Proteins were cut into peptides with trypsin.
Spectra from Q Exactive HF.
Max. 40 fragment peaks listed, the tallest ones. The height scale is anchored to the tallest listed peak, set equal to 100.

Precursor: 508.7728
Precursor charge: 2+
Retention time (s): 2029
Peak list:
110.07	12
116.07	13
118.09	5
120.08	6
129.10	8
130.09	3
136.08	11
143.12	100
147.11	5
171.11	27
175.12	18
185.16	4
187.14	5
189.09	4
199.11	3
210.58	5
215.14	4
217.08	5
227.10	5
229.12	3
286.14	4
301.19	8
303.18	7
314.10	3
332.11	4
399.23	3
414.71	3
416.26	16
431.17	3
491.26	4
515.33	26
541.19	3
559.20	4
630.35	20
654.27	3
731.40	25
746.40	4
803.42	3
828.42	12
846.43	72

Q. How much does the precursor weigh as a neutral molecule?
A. Subtract 1.00728 from the m/z and multiply the result by 2: 1015.531 Da.

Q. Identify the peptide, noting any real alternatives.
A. GIDTDVLQR, 0.99

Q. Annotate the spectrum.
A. {"143.12": "a2", "171.11": "b2", "175.12": "y1", "189.09": "int. DT-CO", "217.08": "int. DT", "229.12": "int. ID", "286.14": "b3", "303.18": "y2", "314.10": "int. DTD-H2O", "332.11": "int. DTD", "399.23": "y3-NH3", "414.71": "y7-H2O++", "416.26": "y3", "431.17": "int. DTDV", "515.33": "y4", "630.35": "y5", "731.40": "y6", "828.42": "y7-H2O", "846.43": "y7"}

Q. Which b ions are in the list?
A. b2 and b3.

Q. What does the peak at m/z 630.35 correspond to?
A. m/z: 630.35 | Ion: y5 | Description: the last 5 residues (DVLQR), charge 1+

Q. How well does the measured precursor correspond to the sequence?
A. The theoretical m/z is 508.7722, which gives an error of +1.2 ppm.